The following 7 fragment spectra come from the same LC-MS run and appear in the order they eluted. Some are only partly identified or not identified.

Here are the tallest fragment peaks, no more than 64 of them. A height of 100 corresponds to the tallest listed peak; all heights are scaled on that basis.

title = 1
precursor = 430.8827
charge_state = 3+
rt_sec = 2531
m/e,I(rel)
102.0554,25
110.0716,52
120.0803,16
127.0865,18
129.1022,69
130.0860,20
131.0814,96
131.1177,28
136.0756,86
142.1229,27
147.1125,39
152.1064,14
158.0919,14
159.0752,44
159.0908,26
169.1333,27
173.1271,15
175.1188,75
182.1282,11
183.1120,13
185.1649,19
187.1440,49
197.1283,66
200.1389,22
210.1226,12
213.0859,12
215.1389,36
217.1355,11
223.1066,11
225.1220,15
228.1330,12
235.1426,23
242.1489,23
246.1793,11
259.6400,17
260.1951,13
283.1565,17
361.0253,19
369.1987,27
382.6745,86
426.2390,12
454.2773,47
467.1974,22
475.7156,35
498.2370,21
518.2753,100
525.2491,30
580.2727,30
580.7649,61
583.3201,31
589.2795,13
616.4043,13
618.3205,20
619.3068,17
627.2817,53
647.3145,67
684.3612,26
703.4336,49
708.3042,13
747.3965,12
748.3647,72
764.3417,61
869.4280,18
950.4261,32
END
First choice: IQVWHEEH[Carbamidomethyl]R
ID confidence: likely
Observed mass: 1289.626 Da
Peak assignments: 102.0554 is immonium E; 110.0716 is immonium H; 158.0919 is y1-NH3; 159.0908 is immonium W; 175.1188 is y1; 225.1220 is b2-NH3; 242.1489 is b2; 369.1987 is y2; 382.6745 is y5^2+; 467.1974 is y6-NH3^2+; 475.7156 is y6^2+; 498.2370 is y3; 525.2491 is y7^2+; 580.2727 is y8-H2O^2+; 580.7649 is y8-NH3^2+; 589.2795 is y8^2+; 627.2817 is y4; 764.3417 is y5; 950.4261 is y6

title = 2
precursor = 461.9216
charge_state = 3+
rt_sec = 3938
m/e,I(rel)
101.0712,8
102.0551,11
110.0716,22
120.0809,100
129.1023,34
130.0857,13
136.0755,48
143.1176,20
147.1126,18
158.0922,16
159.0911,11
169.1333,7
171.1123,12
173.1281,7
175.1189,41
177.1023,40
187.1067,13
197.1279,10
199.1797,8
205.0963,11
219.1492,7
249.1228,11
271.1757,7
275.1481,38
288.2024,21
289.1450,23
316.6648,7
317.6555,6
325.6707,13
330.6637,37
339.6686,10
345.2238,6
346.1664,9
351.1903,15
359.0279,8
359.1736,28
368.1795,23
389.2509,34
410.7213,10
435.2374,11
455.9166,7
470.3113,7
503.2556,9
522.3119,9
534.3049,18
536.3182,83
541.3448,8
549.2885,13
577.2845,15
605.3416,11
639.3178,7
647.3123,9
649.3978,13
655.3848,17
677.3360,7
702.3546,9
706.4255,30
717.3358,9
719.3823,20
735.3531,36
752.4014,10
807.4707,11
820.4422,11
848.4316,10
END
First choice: [Carbamidomethyl]-RHPETGLFTLR
ID confidence: toss-up
Next best: RH[Carbamidomethyl]PETGLFTLR, long shot
Observed mass: 1382.743 Da
Peak assignments (best match): 102.0551 is immonium E; 110.0716 is immonium H; 120.0809 is immonium F; 143.1176 is internal GL-CO; 158.0922 is y1-NH3; 171.1123 is internal GL; 175.1189 is y1; 249.1228 is internal FT; 271.1757 is y2-NH3; 288.2024 is y2; 289.1450 is b4^2+; 330.6637 is b5-H2O^2+; 339.6686 is b5^2+; 351.1903 is b2; 359.1736 is b6-H2O^2+; 368.1795 is b6^2+; 389.2509 is y3; 455.9166 is parent-H2O^3+; 536.3182 is y4; 549.2885 is a4; 577.2845 is b4; 649.3978 is y5; 706.4255 is y6; 717.3358 is b6-H2O; 735.3531 is b6; 807.4707 is y7; 820.4422 is a7; 848.4316 is b7

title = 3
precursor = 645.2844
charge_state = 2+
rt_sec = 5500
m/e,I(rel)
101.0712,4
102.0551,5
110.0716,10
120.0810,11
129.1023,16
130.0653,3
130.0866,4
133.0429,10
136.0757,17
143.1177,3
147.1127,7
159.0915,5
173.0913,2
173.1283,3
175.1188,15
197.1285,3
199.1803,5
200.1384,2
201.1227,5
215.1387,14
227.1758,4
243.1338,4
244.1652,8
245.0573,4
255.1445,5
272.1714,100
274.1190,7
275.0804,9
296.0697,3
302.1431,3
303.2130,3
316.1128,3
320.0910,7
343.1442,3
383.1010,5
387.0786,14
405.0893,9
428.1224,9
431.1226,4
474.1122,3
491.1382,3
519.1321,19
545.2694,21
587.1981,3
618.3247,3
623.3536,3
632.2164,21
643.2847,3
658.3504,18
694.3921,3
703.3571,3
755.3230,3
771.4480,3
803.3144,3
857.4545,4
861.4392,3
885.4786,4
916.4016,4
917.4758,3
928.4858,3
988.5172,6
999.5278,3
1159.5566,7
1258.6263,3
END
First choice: C[Pyro-carbamidomethyl]TC[Carbamidomethyl]NLLGTDPR
ID confidence: likely
Observed mass: 1288.554 Da
Peak assignments: 133.0429 is immonium C(cam); 175.1188 is y1; 199.1803 is internal LL-CO; 227.1758 is internal LL; 245.0573 is b2; 255.1445 is y2-NH3; 272.1714 is y2; 275.0804 is internal C[Carbamidomethyl]N; 387.0786 is b3-H2O; 405.0893 is b3; 491.1382 is a4; 519.1321 is b4; 545.2694 is y5; 632.2164 is b5; 658.3504 is y6; 885.4786 is y8

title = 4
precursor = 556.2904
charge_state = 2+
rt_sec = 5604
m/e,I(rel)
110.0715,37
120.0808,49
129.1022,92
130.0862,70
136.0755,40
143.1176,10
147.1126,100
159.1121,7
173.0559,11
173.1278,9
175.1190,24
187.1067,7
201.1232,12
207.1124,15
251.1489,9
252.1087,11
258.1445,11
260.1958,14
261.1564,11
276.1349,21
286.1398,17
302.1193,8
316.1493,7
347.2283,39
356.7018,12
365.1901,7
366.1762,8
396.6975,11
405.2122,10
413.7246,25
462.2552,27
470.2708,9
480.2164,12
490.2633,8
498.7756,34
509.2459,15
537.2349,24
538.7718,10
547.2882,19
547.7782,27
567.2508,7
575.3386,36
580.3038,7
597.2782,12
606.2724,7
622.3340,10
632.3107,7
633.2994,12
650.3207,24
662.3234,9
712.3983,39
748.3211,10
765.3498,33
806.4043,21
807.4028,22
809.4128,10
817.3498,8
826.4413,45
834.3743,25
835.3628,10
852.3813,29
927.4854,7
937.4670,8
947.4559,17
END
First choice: DGLNHLDSLK
ID confidence: near certain
Modifications: none | Bond coverage: 9 of 9 | Observed mass: 1110.566 Da
Peak assignments: 110.0715 is immonium H; 129.1022 is y1-H2O; 130.0862 is y1-NH3; 147.1126 is y1; 173.0559 is b2; 173.1278 is internal SL-CO; 201.1232 is internal SL; 251.1489 is internal HL; 252.1087 is internal NH; 258.1445 is a3; 260.1958 is y2; 286.1398 is b3; 316.1493 is internal LDS; 347.2283 is y3; 356.7018 is y6^2+; 365.1901 is internal LNH; 366.1762 is internal HLD; 405.2122 is y7-NH3^2+; 413.7246 is y7^2+; 462.2552 is y4; 470.2708 is y8^2+; 480.2164 is internal NHLD; 490.2633 is y9-NH3^2+; 498.7756 is y9^2+; 509.2459 is a5; 537.2349 is b5; 547.2882 is parent-H2O^2+; 547.7782 is parent-NH3^2+; 575.3386 is y5; 622.3340 is a6; 632.3107 is b6-H2O; 633.2994 is b6-NH3; 650.3207 is b6; 712.3983 is y6; 748.3211 is b7-NH3; 765.3498 is b7; 809.4128 is y7-NH3; 826.4413 is y7; 834.3743 is b8-H2O; 835.3628 is b8-NH3; 852.3813 is b8; 947.4559 is b9-H2O

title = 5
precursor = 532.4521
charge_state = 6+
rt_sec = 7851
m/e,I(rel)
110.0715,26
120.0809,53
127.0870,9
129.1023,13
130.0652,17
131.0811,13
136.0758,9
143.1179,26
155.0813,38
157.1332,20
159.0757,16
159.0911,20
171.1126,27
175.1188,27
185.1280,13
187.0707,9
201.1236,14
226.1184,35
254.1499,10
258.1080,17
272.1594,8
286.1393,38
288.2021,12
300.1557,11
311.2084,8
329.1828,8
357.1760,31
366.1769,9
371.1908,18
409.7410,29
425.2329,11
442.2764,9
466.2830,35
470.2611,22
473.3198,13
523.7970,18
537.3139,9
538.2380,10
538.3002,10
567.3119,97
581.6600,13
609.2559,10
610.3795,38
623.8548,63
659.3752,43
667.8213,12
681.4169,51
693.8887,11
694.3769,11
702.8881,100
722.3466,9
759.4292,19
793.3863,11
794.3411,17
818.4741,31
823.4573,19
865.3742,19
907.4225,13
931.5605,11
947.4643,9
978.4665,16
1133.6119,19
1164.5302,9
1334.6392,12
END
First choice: VADALANAAGHLDDLPGALSALSDLHAHK[Carbamidomethyl]LR
ID confidence: likely
Next best: VADALANAAGHLDDLPGALSALSDLHAH[Carbamidomethyl]KLR, long shot
Observed mass: 3188.669 Da
Peak assignments (best match): 110.0715 is immonium H; 127.0870 is internal PG-CO; 131.0811 is internal SA-CO; 143.1179 is a2; 155.0813 is internal PG; 157.1332 is internal AL-CO; 159.0757 is internal SA; 171.1126 is b2; 175.1188 is y1; 185.1280 is internal AL; 187.0707 is internal AD; 201.1236 is internal LS; 226.1184 is internal PGA; 254.1499 is internal ALS-H2O; 258.1080 is internal ADA; 272.1594 is internal ALS; 286.1393 is b3; 288.2021 is y2; 300.1557 is internal DAL; 329.1828 is a4; 357.1760 is b4; 366.1769 is internal HLD; 371.1908 is internal ADAL; 409.7410 is y6^2+; 466.2830 is y7^2+; 470.2611 is b5; 473.3198 is y3; 523.7970 is y8^2+; 567.3119 is y9^2+; 581.6600 is y16^3+; 610.3795 is y4; 623.8548 is y10^2+; 659.3752 is y11^2+; 667.8213 is b14^2+; 681.4169 is y5; 693.8887 is y12-H2O^2+; 694.3769 is y12-NH3^2+; 702.8881 is y12^2+; 759.4292 is y13^2+; 818.4741 is y6; 823.4573 is y15^2+; 931.5605 is y7; 1133.6119 is y9; 1334.6392 is b14

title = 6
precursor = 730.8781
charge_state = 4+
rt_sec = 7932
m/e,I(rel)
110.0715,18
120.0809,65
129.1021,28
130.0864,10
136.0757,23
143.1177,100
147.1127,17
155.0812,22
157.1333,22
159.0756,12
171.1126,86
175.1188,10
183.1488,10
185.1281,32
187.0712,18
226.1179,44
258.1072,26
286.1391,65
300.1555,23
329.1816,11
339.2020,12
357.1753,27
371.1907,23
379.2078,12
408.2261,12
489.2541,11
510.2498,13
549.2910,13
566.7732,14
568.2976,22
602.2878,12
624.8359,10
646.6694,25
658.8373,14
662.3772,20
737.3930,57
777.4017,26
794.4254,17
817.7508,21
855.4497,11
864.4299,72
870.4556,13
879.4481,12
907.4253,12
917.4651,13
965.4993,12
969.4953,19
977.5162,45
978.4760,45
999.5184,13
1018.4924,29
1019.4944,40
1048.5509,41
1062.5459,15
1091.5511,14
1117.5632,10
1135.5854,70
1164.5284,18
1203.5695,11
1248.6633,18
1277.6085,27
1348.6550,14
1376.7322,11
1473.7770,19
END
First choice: VADALANAAGHLDDLPGALSALSDLHAH[Carbamidomethyl]K
ID confidence: toss-up
Next best: VADALANAAGHLDDLPGALSALSDLH[Carbamidomethyl]AHK, long shot
Observed mass: 2919.483 Da
Peak assignments (best match): 110.0715 is immonium H; 129.1021 is y1-H2O; 130.0864 is y1-NH3; 143.1177 is a2; 147.1127 is y1; 155.0812 is internal PG; 157.1333 is internal AL-CO; 159.0756 is internal SA; 171.1126 is b2; 185.1281 is internal AL; 187.0712 is internal AD; 226.1179 is internal PGA; 258.1072 is internal ADA; 286.1391 is b3; 300.1555 is internal DAL; 329.1816 is a4; 339.2020 is internal LPGA; 357.1753 is b4; 371.1907 is internal ADAL; 379.2078 is internal AGHL; 549.2910 is y4; 568.2976 is y10^2+; 624.8359 is y11^2+; 662.3772 is y5; 737.3930 is y14^2+; 777.4017 is y6; 817.7508 is y24^3+; 855.4497 is y25^3+; 864.4299 is y7; 917.4651 is y27^3+; 965.4993 is y18^2+; 977.5162 is y8; 1048.5509 is y9; 1062.5459 is y20^2+; 1117.5632 is y10-H2O; 1135.5854 is y10; 1248.6633 is y11; 1376.7322 is y13; 1473.7770 is y14

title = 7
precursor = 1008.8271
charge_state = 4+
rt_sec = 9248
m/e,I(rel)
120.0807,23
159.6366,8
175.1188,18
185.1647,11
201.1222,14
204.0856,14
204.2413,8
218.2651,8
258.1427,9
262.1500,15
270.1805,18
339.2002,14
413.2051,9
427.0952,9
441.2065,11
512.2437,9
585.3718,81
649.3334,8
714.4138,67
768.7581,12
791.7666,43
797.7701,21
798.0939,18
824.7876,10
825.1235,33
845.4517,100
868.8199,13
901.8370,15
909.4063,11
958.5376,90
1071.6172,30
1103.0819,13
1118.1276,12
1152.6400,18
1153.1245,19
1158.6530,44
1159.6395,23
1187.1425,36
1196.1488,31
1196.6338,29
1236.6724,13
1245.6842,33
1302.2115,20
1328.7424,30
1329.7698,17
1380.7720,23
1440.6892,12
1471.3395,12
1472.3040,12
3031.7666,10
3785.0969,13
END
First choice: ASGPGAAAQIQEVKEQRISGLLVSVLVGLSILMEPILSR isolated at M+2
ID confidence: very likely
Modifications: none | Bond coverage: 15 of 38 | Source protein: Band 3 anion transport protein (Slc4a1, P04919) | Observed mass: 4031.279 Da (M+2 peak)
Peak assignments: 175.1188 is y1; 201.1222 is internal IS; 258.1427 is internal KE; 262.1500 is y2; 270.1805 is internal LVG; 441.2065 is b6; 512.2437 is b7; 585.3718 is y5; 714.4138 is y6; 768.7581 is b23^3+; 797.7701 is b24^3+; 845.4517 is y7; 958.5376 is y8; 1071.6172 is y9; 1152.6400 is b23^2+; 1158.6530 is y10; 1187.1425 is b24-H2O^2+; 1196.1488 is b24^2+; 1236.6724 is b25-H2O^2+; 1245.6842 is b25^2+; 1302.2115 is b26^2+; 1328.7424 is y12; 1471.3395 is b30-H2O^2+

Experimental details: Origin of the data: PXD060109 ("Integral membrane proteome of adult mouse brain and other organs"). Source species: Mus musculus. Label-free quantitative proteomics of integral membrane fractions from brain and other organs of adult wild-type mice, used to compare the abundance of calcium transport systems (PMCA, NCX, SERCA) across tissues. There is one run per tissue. Recorded for this sample: genotype: wild type; material: lung; extract: integral membrane fraction (carbonate-extracted); time: adult. The protein sample was treated with trypsin for digestion.